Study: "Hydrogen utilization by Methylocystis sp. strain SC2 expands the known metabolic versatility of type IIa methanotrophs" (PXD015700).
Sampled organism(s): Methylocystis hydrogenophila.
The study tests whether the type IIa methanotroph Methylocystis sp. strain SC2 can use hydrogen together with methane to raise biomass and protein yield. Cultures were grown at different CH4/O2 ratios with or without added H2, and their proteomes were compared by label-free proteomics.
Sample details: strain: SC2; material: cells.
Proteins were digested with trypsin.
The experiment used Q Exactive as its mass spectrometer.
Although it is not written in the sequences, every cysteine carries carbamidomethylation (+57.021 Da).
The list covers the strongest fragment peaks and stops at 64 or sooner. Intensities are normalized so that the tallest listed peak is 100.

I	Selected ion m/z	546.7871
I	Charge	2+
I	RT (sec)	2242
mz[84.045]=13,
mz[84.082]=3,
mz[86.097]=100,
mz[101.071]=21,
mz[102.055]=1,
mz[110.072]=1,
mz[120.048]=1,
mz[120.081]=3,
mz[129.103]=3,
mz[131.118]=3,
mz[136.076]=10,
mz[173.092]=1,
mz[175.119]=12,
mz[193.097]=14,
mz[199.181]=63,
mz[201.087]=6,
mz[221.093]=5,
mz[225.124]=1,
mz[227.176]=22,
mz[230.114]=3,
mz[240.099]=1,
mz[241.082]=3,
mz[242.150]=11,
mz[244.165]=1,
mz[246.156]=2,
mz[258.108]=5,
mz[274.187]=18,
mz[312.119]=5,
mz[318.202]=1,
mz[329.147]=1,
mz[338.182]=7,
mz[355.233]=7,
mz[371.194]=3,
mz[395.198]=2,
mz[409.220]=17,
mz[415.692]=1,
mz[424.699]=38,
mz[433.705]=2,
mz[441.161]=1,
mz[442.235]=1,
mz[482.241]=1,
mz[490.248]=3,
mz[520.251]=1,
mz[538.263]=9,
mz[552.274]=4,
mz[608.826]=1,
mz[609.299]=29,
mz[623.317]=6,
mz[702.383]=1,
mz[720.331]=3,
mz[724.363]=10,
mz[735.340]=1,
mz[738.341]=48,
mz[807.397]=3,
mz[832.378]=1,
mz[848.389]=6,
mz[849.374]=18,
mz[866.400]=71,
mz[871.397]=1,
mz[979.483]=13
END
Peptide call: ILQEAEAYR, 99%
Modified residues: none
Formula: C48H77N13O16
Monoisotopic mass: 1091.5611 Da
Precursor mass error: -1.4 ppm
Bond coverage: 8 of 8
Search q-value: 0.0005
Precursor neutral mass: 1091.560 Da
Order not shown by the fragments: none
Ions assigned:
84.05,imm. E-H2O
86.10,imm. L/I
101.07,imm. Q
102.06,imm. E
136.08,imm. Y
173.09,internal EA-CO
175.12,y1+
199.18,a2+
201.09,internal EA
227.18,b2+
230.11,internal QE-CO
240.10,internal QE-H2O
242.15,internal LQ
258.11,internal QE
329.15,internal QEA
338.18,y2+
355.23,b3+
371.19,internal LQE
409.22,y3+
424.70,y7-H2O++
433.71,y7++
490.25,y8++
520.25,y4-H2O+
538.26,y4+
609.30,y5+
720.33,y6-H2O+
738.34,y6+
848.39,y7-H2O+
849.37,y7-NH3+
866.40,y7+
979.48,y8+
Likely interfering peptide: GYM[+15.9949]TAYDVR [z=2] - b2+ 221.09, y2+ 274.19, y4+ 552.27, y5+ 623.32, y6+ 724.36, y7+ 871.40